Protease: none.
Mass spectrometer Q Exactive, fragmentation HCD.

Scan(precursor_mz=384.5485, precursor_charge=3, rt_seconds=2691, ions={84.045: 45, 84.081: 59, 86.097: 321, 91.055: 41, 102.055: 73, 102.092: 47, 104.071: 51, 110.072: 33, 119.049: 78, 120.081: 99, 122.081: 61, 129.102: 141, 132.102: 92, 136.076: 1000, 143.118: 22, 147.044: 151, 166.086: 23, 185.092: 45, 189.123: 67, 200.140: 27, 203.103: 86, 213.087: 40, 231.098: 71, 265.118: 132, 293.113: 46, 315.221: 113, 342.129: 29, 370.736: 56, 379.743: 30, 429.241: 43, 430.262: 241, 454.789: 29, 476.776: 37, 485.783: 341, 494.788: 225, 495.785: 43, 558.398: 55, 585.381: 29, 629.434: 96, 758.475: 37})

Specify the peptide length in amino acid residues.
It contains 10 residues.

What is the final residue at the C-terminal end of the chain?
Leucine or isoleucine, written L/I.

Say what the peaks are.
84.045 (imm(E-H2O)), 84.081 (imm(K-NH3)), 86.097 (imm(L/I)), 102.055 (imm(E)), 132.102 (y1), 136.076 (imm(Y)), 189.123 (y2), 200.140 (internal AK), 203.103 (internal ET-CO), 213.087 (internal ET-H2O), 231.098 (internal ET), 265.118 (a2), 293.113 (b2), 315.221 (y6^2+), 370.736 (y7-H2O^2+), 379.743 (y7^2+), 430.262 (y8^2+), 485.783 (y9-H2O^2+), 494.788 (y9^2+), 558.398 (y5), 629.434 (y6), 758.475 (y7)

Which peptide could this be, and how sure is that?
YETEAKKIGL
How sure: secure